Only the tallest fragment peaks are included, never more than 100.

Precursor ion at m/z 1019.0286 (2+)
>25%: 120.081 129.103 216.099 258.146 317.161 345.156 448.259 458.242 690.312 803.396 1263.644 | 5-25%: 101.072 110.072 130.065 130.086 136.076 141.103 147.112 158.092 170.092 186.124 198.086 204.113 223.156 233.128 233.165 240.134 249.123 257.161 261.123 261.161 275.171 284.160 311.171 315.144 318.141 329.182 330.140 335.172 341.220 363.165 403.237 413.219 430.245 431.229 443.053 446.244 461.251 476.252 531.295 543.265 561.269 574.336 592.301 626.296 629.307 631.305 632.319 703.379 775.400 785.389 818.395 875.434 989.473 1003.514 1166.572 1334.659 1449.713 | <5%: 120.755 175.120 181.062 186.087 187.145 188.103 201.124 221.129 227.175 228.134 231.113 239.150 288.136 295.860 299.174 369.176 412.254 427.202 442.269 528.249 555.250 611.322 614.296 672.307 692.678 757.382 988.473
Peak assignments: {"120.081": "immonium F", "1263.644": "y10", "216.099": "b3", "458.242": "b5-18", "345.156": "b4-18", "129.103": "y1-18", "258.146": "y2-17", "690.312": "int(PYGKDE)", "335.172": "a4", "461.251": "y3", "198.086": "b3-18", "363.165": "b4", "1334.659": "b13", "1003.514": "y8", "147.112": "y1", "476.252": "b5", "315.144": "int(WQ)", "257.161": "y2-18", "261.161": "int(FL)", "130.086": "y1-17", "136.076": "immonium Y", "818.395": "y6", "233.165": "int(FL-28)", "261.123": "int(PY)", "186.124": "int(GK)", "574.336": "y4", "632.319": "y10^2", "249.123": "int(TF)", "703.379": "b7", "275.171": "y2", "1166.572": "y9", "233.128": "int(PY-28)", "341.220": "int(LLN)", "561.269": "int(PYGKD)", "158.092": "int(NA-28)", "101.072": "immonium Q", "228.134": "int(LN)", "757.382": "b8-17", "221.129": "int(TF-28)", "186.087": "int(NA)", "231.113": "int(TF-18)", "227.175": "int(LL)", "412.254": "int(LLNA)", "188.103": "a3"}
Candidate: GGTFLLNAPYGKDEIWQK
Confidence: 0.99
Lower-ranked matches: none in contention
Matched intensity: 58%; Cleavages seen: 13 of 17; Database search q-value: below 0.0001; Observed mass: 2036.043 Da

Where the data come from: Sample conditions: material: cell pellet. Digest: trypsin. Mass spectrometer: Q Exactive.